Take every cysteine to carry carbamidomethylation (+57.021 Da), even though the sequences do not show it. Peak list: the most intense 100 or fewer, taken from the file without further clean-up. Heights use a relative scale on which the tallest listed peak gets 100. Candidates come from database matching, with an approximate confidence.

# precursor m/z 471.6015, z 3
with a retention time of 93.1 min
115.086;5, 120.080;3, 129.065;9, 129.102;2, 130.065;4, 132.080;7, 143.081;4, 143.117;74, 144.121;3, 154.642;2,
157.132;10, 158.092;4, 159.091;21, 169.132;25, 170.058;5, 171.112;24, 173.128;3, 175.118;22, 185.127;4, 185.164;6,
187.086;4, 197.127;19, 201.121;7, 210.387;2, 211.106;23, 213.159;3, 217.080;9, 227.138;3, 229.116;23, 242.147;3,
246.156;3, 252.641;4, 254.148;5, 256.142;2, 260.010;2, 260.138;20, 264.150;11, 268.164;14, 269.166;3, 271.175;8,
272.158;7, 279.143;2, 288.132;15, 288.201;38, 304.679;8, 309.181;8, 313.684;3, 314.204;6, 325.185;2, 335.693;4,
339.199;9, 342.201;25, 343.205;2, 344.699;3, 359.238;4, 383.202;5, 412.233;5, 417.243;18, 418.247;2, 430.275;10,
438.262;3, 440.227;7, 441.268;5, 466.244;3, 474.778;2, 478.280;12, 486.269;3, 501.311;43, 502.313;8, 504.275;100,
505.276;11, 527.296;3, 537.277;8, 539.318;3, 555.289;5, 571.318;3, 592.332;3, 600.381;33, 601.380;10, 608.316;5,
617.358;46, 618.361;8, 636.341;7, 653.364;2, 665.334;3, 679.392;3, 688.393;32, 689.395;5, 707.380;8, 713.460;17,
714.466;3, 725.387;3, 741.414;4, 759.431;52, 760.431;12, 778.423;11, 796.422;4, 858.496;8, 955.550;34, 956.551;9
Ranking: {"GLTWPVAALSELR": "99%"}
Molecular formula: C65H105N17O18; Calculated mass: 1411.7823 Da; Error: +0.2 ppm; Intensity explained: 71%; Backbone bonds with an ion: 11 of 12; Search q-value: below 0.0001; Neutral mass: 1411.783 Da; Residues the ladder does not order: G1-L2
Fragment ions: 175.118 is y1; 288.201 is y2; 417.243 is y3; 504.275 is y4; 252.641 is y4++; 617.358 is y5; 309.181 is y5++; 688.393 is y6; 344.699 is y6++; 759.431 is y7; 858.496 is y8; 955.550 is y9; 478.280 is y9++; 571.318 is y10++; 171.112 is b2; 272.158 is b3; 555.289 is b5; 725.387 is b7; 796.422 is b8; 158.092 is y1-NH3; 271.175 is y2-NH3; 486.269 is y4-H2O; 335.693 is y6-H2O++; 741.414 is y7-H2O; 254.148 is b3-H2O; 440.227 is b4-H2O; 537.277 is b5-H2O; 636.341 is b6-H2O; 707.380 is b7-H2O; 778.423 is b8-H2O; 143.117 is a2; 527.296 is a5; 115.086 is AA-CO internal; 143.081 is AA internal; 157.132 is AL-CO internal; 169.132 is PV-CO internal; 173.128 is LS-CO internal; 185.127 is AL internal; 197.127 is PV internal; 201.121 is LS internal; 217.080 is SE internal; 242.147 is VAA internal; 260.138 is TW-CO internal; 268.164 is PVA internal; 288.132 is TW internal; 339.199 is PVAA internal; 383.202 is WPV internal; 539.318 is PVAALS internal; 159.091 is imm(W); 144.121 is a2 iso1; 269.166 is PVA internal iso1; 418.247 is y3 iso1; 505.276 is y4 iso1; 618.361 is y5 iso1; 689.395 is y6 iso1; 760.431 is y7 iso1; 956.551 is y9 iso1

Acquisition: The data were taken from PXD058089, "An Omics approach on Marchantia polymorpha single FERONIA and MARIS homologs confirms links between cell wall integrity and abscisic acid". Sample: Marchantia polymorpha. Recorded for this sample: run type: fraction series; material: thallus with rhizoids; pooled conditions: Tak-1, Tak-2, Mpfer-1, Mpmri-1; extract: strong cation exchange fractionation; fraction: SCX fraction 8. For digestion, trypsin was used. Instrument: Q Exactive Plus (fragmentation by HCD).